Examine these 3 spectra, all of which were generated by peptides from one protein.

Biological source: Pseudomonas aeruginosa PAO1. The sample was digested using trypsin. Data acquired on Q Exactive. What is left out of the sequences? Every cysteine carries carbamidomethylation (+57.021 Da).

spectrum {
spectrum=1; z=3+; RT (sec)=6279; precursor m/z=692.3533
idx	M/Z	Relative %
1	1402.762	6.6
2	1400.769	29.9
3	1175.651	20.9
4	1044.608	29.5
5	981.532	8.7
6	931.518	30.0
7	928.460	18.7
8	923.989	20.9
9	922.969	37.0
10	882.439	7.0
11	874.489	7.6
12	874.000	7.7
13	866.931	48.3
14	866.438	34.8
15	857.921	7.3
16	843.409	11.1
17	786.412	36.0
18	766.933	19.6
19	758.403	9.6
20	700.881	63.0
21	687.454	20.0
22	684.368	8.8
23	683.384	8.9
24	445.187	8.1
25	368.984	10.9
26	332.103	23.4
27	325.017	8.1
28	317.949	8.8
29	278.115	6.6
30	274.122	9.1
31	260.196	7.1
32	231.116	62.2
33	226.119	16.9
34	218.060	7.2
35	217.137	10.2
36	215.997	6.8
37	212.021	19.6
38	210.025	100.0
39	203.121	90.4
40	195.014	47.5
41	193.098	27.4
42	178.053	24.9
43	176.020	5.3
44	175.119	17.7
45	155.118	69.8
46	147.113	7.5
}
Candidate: VMLCGNPQMIEDTRAVLK
Probability: 99%
Close rivals: n/a
Peak annotations: 147.113 y1, 260.196 y2, 687.454 y6, 931.518 y8, 1044.608 y9, 1175.651 y10, 1400.769 y12, 700.881 y12^2, 786.412 y14^2, 866.438 y15^2, 922.969 y16^2, 231.116 b2, 857.921 y15-NH3^2, 203.121 a2, 218.060 internal CG, 226.119 internal PQ, 274.122 internal LC, 332.103 internal CGN, 445.187 internal LCGN

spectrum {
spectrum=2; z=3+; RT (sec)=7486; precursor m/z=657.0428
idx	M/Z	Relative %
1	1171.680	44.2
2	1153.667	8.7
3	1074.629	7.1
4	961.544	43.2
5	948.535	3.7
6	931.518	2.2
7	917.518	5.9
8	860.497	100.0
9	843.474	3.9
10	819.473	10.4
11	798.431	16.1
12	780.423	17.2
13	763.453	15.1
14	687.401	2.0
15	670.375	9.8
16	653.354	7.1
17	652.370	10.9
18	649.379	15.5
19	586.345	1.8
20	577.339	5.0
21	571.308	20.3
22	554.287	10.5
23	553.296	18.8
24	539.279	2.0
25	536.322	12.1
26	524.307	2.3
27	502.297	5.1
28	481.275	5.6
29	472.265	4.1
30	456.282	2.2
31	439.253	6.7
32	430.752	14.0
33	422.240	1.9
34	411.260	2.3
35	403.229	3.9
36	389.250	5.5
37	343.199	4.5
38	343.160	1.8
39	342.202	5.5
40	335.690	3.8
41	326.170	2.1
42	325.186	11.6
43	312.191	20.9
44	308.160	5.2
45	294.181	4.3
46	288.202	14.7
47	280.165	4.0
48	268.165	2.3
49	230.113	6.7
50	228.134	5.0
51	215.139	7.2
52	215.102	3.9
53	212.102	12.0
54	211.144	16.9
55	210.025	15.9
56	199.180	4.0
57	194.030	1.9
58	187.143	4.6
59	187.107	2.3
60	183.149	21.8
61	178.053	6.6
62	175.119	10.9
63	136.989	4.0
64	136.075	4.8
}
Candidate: QTLLDVQPLTPNLFTLR
Probability: 99%
Close rivals: n/a
Peak annotations: 175.119 y1, 288.202 y2, 389.250 y3, 536.322 y4, 860.497 y7, 430.752 y7^2, 961.544 y8, 481.275 y8^2, 1074.629 y9, 1171.680 y10, 586.345 y10^2, 230.113 b2, 343.199 b3, 456.282 b4, 571.308 b5, 670.375 b6, 798.431 b7, 843.474 y7-NH3, 422.240 y7-NH3^2, 1153.667 y10-H2O, 577.339 y10-H2O^2, 212.102 b2-H2O, 325.186 b3-H2O, 326.170 b3-NH3, 439.253 b4-NH3, 553.296 b5-H2O, 652.370 b6-H2O, 653.354 b6-NH3, 780.423 b7-H2O, 183.149 internal PL-CO, 187.107 internal DV-CO, 187.143 internal TL-CO, 211.144 internal PL, 215.102 internal DV, 215.139 internal TL, 228.134 internal VQ, 294.181 internal PLT-H2O, 312.191 internal PLT, 342.202 internal LLD, 343.160 internal DVQ

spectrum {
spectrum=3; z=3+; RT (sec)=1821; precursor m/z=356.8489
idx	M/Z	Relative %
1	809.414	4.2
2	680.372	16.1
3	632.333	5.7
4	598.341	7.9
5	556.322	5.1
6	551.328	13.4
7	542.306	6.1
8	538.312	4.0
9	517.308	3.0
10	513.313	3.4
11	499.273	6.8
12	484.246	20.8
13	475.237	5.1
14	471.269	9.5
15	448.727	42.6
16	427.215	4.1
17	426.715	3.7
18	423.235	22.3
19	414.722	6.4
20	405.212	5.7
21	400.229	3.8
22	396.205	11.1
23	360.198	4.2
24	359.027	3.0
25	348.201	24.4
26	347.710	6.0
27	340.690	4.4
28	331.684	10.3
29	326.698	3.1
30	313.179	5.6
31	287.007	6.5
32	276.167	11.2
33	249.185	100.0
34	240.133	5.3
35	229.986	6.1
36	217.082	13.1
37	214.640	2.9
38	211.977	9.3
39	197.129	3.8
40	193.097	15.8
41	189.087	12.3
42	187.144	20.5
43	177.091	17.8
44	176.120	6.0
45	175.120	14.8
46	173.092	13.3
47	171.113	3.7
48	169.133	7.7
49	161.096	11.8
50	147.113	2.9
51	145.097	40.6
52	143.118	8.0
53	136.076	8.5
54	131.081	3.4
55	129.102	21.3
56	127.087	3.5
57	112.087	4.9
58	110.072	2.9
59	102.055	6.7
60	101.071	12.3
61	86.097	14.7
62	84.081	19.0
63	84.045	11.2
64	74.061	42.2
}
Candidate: TASEEKFTR
Probability: 99%
Close rivals: n/a
Peak annotations: 175.120 y1, 276.167 y2, 423.235 y3, 551.328 y4, 680.372 y5, 340.690 y5^2, 809.414 y6, 405.212 y6^2, 448.727 y7^2, 484.246 y8^2, 173.092 b2, 331.684 y5-H2O^2, 396.205 y6-H2O^2, 475.237 y8-H2O^2, 74.061 a1, 145.097 a2, 84.045 E-H2O immonium, 84.081 K-NH3 immonium, 102.055 E immonium, 112.087 R-NH3 immonium

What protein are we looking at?
ferredoxin--NADP(+) reductase (PA4615, Q9HVH6).

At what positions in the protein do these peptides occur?
TASEEKFTR (2-10), QTLLDVQPLTPNLFTLR (11-27), VMLCGNPQMIEDTRAVLK (220-237).

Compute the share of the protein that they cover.
Coverage 17% (44/258 residues).